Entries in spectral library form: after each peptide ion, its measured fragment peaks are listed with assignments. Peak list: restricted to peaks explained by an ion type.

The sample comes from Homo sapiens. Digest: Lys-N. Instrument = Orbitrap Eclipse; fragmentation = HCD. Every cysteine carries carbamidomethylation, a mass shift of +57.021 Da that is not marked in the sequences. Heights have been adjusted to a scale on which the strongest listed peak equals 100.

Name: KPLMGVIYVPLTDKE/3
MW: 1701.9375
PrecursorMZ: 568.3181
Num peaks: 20
136.075 94 immonium Y
183.149 30 internal-PL-CO
211.143 22 internal-PL
276.156 12 y2
312.193 10 internal-PLT
345.177 12 internal-TDK
351.685 38 y6^2+
391.183 12 y3
401.219 7 y7^2+
427.218 23 internal-PLTD
470.284 8 b4
492.228 35 y4
498.272 10 internal-PLMGV
555.313 14 internal-PLTDK
605.308 13 y5
626.370 46 b6
702.365 100 y6
739.448 66 b7
902.512 67 b8
1001.576 19 b9
ID confidence: 0.99

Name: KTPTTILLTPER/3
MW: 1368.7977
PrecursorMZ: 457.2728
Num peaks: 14
175.118 29 y1
215.139 33 internal-TI
384.188 15 y3-NH3
401.210 90 y3
413.239 16 internal-PTTI
502.260 100 y4
511.286 38 b5-H2O
529.298 27 b5
597.335 38 y5-H2O
615.344 99 y5
624.373 40 b6-H2O
642.380 52 b6
728.430 60 y6
755.461 22 b7
ID confidence: 0.99

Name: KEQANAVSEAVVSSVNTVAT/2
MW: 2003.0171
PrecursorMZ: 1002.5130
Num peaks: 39
171.113 15 internal-AV
173.092 12 y2-H2O
198.087 13 internal-NT-H2O
216.097 33 internal-NT
272.160 13 y3-H2O
288.121 9 internal-SEA
297.154 20 internal-VNT-H2O
315.166 20 internal-VNT
386.202 11 b3
387.186 10 internal-AVSE
388.181 11 internal-SSVN
514.751 50 b10^2+
554.267 12 b5-NH3
564.285 63 b11^2+
571.283 16 b5
605.308 9 b12-NH3^2+
613.820 45 b12^2+
624.310 8 b6-H2O
625.298 10 b6-NH3
642.319 23 b6
648.326 14 b13-H2O^2+
657.339 12 b13^2+
691.850 17 b14-H2O^2+
724.360 11 b7-NH3
741.384 72 b7
828.420 12 b8
848.929 28 b17-H2O^2+
857.939 25 b17^2+
957.475 27 b9
1011.478 10 b10-NH3
1028.495 59 b10
1127.568 100 b11
1226.635 74 b12
1296.649 10 b13-NH3
1313.669 21 b13
1382.682 14 b14-H2O
1400.689 13 b14
1482.747 12 b15-NH3
1499.767 21 b15
ID confidence: 0.99